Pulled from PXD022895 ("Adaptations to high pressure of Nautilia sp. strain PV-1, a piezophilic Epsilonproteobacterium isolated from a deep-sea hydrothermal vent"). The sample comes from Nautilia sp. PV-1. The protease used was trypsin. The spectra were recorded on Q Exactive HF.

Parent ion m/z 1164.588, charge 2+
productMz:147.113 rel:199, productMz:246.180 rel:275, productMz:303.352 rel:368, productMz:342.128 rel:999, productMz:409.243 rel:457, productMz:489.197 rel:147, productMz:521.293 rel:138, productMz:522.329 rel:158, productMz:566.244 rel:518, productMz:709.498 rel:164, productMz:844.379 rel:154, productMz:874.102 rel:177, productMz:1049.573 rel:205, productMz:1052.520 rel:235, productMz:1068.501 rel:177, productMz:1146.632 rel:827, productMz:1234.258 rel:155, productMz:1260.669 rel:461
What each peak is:
147.113 → y(1)
246.180 → y(2)
409.243 → y(3)
522.329 → y(4)
1049.573 → y(8)
1146.632 → y(9)
1260.669 → y(10)
1052.520 → y(17)²⁺
566.244 → b(5)
1068.501 → b(9)
342.128 → internal PED
489.197 → internal PEDF
Proposed peptide: [Gln->pyro-Glu]-QLPEDFQNINPHNLYLYVK
Confidence: confident
Not ruled out: n/a
Modified residues: cyclisation to pyroglutamate on the N-terminus; Monoisotopic mass: 2327.1586 Da; Matched intensity: 80%; Source protein: Large ribosomal subunit protein uL4 (rplD, B9L6N2); Position in protein: 8-26; Precursor neutral mass: 2327.161 Da